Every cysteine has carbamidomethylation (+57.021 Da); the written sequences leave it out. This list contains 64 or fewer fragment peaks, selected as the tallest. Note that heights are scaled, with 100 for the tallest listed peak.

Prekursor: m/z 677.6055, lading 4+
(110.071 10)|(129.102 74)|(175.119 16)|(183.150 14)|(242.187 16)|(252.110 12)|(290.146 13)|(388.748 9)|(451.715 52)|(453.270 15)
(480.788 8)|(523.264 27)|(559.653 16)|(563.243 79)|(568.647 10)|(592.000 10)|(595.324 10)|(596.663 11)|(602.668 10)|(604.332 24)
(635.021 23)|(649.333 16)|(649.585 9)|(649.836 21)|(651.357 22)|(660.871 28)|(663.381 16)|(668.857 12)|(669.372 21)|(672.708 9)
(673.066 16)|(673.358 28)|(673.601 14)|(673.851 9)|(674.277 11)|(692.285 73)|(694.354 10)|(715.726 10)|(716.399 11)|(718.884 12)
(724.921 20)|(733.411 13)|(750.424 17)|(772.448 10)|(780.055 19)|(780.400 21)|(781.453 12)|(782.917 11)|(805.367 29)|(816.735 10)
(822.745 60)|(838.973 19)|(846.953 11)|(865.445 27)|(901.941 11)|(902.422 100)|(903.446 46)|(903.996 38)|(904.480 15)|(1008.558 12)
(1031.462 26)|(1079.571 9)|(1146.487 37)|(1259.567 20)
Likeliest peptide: IKQIRHESGASIKIDEPLEGSEDR
Confidence in the match: 0.99
Not ruled out: nothing close
Mods: none | Theoretical neutral mass: 2706.3937 Da | Precursor error: -0.3 ppm | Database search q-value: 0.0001 | Source protein: Heterogeneous nuclear ribonucleoprotein K (HNRNPK, P61978) | Protein positions: 410-433 | Taxon: Homo sapiens | Order not fixed by the main ion series: I4-H6, S8-S11, G20-E22
Labelled peaks:
immonium H	110.071
y1	175.119
b2	242.187
y2	290.146
b6(2+)	388.748
y8(2+)	451.715
b7(2+)	453.270
b15(3+)	559.653
y5	563.243
b11-18(2+)	595.324
b16(3+)	602.668
b11(2+)	604.332
b17(3+)	635.021
y23(4+)	649.333
y23(4+) isotope	649.585
y23(4+) 2nd isotope	649.836
b12(2+)	660.871
b18(3+)	672.708
y6-18	674.277
y6	692.285
b19(3+)	715.726
b13-17(2+)	716.399
b13(2+)	724.921
b14-18(2+)	772.448
y21(3+)	780.055
b14(2+)	781.453
y7	805.367
y22(3+)	822.745
b15(2+)	838.973
y23(3+)	865.445
y17(2+)	901.941
y8	902.422
b18(2+)	1008.558
y9	1031.462
y10	1146.487
y11	1259.567

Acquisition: Origin (species): Homo sapiens. Experimental condition: strain: HAP1; material: cells; genotype: ADO knockout, transfected with JUNB-FLAG plasmid; health: chronic myelogenous leukemia derived cell line; treatment: non-targeting control siRNA; dose: 25 nM siRNA; medium: IMDM; extract: JUNB-FLAG immunoprecipitation (Flag-Trap), Arg-C digest. Which instrument and fragmentation? Orbitrap Eclipse and HCD.